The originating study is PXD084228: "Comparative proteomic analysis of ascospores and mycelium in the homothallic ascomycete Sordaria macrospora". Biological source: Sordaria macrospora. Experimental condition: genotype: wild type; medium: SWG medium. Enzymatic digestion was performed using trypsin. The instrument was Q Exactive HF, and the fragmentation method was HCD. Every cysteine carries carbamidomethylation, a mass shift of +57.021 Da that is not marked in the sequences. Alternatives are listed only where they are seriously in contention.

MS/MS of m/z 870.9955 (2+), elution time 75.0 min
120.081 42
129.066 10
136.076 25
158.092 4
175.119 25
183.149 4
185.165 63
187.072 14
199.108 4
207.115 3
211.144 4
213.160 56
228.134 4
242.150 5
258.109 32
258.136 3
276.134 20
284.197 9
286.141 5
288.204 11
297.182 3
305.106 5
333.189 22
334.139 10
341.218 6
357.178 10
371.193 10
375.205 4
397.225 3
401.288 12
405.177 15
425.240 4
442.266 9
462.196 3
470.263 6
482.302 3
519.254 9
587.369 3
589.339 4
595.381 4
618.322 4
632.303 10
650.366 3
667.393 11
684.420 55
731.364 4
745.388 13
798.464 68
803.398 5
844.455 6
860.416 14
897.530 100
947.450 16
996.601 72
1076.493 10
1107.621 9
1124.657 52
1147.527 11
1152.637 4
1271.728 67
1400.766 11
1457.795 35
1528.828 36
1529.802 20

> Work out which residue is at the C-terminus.
R = arginine.

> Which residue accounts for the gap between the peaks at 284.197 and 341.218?
Delta = 57.021; match: glycine (G) (residue mass 57.021).

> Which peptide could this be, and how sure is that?
VLAGEFQVVNPWLLR
Est. probability: 99%

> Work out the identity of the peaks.
120.081: imm. F; 129.066: internal AG; 158.092: y1-NH3; 175.119: y1; 185.165: a2; 187.072: internal GE; 213.160: b2; 228.134: internal QV; 242.150: internal LAG; 258.109: internal AGE; 276.134: internal FQ; 284.197: b3; 288.204: y2; 334.139: internal GEF; 341.218: b4; 371.193: internal LAGE; 375.205: internal FQV; 397.225: internal PWL; 401.288: y3; 405.177: internal EFQ; 442.266: a5; 462.196: internal GEFQ; 470.263: b5; 587.369: y4; 667.393: y5-NH3; 684.420: y5; 745.388: b7; 798.464: y6; 844.455: b8; 897.530: y7; 996.601: y8; 1124.657: y9; 1271.728: y10; 1400.766: y11; 1457.795: y12; 1528.828: y13